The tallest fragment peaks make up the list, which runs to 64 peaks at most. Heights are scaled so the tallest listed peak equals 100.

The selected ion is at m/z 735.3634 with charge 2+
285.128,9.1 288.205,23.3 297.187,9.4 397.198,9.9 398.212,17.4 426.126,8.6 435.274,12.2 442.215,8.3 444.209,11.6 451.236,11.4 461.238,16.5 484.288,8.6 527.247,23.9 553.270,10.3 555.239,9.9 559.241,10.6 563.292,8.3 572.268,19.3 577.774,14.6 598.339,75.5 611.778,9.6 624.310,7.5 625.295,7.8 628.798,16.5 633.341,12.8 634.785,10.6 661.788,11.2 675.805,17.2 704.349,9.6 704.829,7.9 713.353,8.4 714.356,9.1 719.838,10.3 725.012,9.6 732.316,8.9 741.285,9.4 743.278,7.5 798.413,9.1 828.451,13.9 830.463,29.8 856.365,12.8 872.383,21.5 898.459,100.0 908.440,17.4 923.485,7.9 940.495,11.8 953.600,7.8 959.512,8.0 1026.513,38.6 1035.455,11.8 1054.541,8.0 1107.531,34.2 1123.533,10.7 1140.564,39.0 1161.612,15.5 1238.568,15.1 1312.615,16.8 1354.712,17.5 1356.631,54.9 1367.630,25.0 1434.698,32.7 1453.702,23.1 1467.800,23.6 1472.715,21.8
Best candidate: LTDNQYHYFLR [99%]
Modified residues: none | Elemental formula: C68H96N18O19 | Calculated mass: 1468.7099 Da | Precursor error: +1.6 ppm | Share of listed intensity explained: 40% | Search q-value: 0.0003 | Source protein: EF-hand calcium-binding domain-containing protein 6 (Efcab6, Q6P1E8) | Residues: 1122-1132 | Organism: Mus musculus | Measured neutral mass: 1468.712 Da | Residues the ladder does not order: T2-D3, Y6-H7, L10-R11
Peak identities:
288.205  y2
435.274  y3
444.209  b4
555.239  b5-NH3
572.268  b5
598.339  y4
872.383  b7
898.459  y6
1026.513  y7
1035.455  b8
1123.533  y8-NH3
1140.564  y8
1238.568  y9-NH3
1356.631  y10

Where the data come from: The sample originates from Mus musculus. Recorded for this sample: material: sperm from caudal epididymis; time: 8 weeks old; multiplexed genotypes: Tmem232 knockout and wild type. Proteins were proteolysed with trypsin. Recorded on timsTOF Pro. Multiply charged fragments may be listed at their singly charged m/z, since the data were charge-deconvoluted.